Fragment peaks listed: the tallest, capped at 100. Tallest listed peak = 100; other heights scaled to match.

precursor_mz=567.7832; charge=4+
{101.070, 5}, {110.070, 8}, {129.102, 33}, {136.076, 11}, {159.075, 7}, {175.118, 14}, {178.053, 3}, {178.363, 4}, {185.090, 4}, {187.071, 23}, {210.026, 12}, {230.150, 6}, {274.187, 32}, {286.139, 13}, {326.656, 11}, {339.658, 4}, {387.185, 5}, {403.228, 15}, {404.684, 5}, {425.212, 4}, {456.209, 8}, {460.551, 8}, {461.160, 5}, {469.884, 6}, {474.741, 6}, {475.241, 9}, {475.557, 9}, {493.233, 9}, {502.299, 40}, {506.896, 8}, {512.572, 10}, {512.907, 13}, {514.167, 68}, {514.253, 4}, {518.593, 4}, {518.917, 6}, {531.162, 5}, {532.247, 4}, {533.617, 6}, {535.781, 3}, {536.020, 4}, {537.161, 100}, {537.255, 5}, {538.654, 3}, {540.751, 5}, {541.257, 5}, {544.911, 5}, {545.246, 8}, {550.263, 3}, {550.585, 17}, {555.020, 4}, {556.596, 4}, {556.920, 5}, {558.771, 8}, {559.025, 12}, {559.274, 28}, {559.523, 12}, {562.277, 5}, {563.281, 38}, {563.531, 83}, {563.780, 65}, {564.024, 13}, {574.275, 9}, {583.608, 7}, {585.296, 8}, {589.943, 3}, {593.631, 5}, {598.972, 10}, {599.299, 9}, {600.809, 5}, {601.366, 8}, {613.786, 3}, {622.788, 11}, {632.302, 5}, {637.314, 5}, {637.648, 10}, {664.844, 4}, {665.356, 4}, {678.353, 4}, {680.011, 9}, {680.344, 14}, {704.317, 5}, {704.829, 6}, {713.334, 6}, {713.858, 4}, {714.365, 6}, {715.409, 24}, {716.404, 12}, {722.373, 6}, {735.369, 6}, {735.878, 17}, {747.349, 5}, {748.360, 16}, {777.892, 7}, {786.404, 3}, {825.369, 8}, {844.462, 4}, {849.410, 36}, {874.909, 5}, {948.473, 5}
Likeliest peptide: ETKNSHQN(deam)KGHYQNVVEVR (prob. 0.65) or ETKNSHQNKGHYQ(deam)NVVEVR (prob. 0.15) or ETKN(deam)SHQNKGHYQNVVEVR (prob. 0.05) or ETKNSHQ(deam)NKGHYQNVVEVR (prob. 0.05)
The site of the modification is ambiguous.
Protein's organism: Homo sapiens; Measured neutral mass: 2267.104 Da
Annotation for the leading candidate:
- 101.070: Imm-Q
- 110.070: Imm-H
- 136.076: Imm-Y
- 175.118: y1
- 274.187: y2
- 403.228: y3
- 404.684: b7-NH3^2
- 456.209: b4-NH3
- 502.299: y4
- 556.596: b14^3
- 563.281: prec-H2O^4
- 563.531: prec-NH3^4
- 563.780: y9-NH3^2
- 599.299: y15^3
- 600.809: y10^2
- 601.366: y5
- 622.788: b11-H2O^2
- 637.314: y16^3
- 637.648: y16^3 13C
- 680.011: y17^3
- 680.344: y17^3 13C
- 704.317: b12-H2O^2
- 713.334: b12^2
- 713.858: y12-NH3^2
- 714.365: y12-NH3^2 13C
- 715.409: y6
- 722.373: y12^2
- 777.892: y13-NH3^2
- 786.404: y13^2
- 874.909: b15-H2O^2

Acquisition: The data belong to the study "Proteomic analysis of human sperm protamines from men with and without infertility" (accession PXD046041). The sample was sourced from Homo sapiens. Experimental condition: material: sperm; extract: acid-extracted protamines, gel bands of protamine 1 and 2. Proteolytic enzyme: trypsin. Instrument used: Orbitrap Fusion Lumos.